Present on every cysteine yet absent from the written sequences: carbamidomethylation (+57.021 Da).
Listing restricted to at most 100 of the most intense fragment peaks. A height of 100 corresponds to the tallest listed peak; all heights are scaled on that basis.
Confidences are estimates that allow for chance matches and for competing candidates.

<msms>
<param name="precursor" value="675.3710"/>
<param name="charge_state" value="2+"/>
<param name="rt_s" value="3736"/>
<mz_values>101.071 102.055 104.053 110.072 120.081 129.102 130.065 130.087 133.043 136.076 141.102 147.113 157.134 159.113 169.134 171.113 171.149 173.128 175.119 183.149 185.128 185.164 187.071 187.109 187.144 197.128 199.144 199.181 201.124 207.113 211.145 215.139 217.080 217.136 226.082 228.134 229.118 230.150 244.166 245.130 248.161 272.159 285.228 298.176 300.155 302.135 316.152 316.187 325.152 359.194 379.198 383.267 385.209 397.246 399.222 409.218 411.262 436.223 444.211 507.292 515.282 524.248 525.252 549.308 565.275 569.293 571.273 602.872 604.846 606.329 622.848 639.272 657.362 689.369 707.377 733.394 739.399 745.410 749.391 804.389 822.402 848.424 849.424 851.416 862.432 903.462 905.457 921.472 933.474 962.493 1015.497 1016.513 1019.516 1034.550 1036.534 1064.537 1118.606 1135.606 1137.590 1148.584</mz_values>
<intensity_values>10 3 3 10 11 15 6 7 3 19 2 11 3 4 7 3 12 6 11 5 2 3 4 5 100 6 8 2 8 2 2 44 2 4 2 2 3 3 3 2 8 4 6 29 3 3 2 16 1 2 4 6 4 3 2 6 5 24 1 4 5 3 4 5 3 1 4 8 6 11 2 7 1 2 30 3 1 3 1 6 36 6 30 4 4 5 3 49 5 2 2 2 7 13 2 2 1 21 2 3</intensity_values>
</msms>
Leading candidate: TLTLVDTGIGMTK (prob. 50%); else TLTIVDTGIGMTK (prob. 50%)
Observed mass: 1348.727 Da
Annotation (top candidate): 104.05 is immonium M, 129.10 is y1-H2O, 130.09 is y1-NH3, 147.11 is y1, 171.11 is GI internal, 187.14 is a2, 197.13 is b2-H2O, 215.14 is b2, 217.08 is DT internal, 228.13 is GIG internal, 230.15 is y2-H2O, 248.16 is y2, 272.16 is TGI internal, 298.18 is b3-H2O, 316.15 is VDT internal, 316.19 is b3, 379.20 is y3, 411.26 is b4-H2O, 436.22 is y4, 549.31 is y5, 606.33 is y6, 689.37 is y7-H2O, 707.38 is y7, 804.39 is y8-H2O, 822.40 is y8, 903.46 is y9-H2O, 921.47 is y9, 1034.55 is y10, 1135.61 is y11

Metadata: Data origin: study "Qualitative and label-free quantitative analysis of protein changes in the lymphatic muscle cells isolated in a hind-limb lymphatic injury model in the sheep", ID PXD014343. The sample originates from Ovis aries. Enzyme: trypsin. For these measurements the instrument was Q Exactive.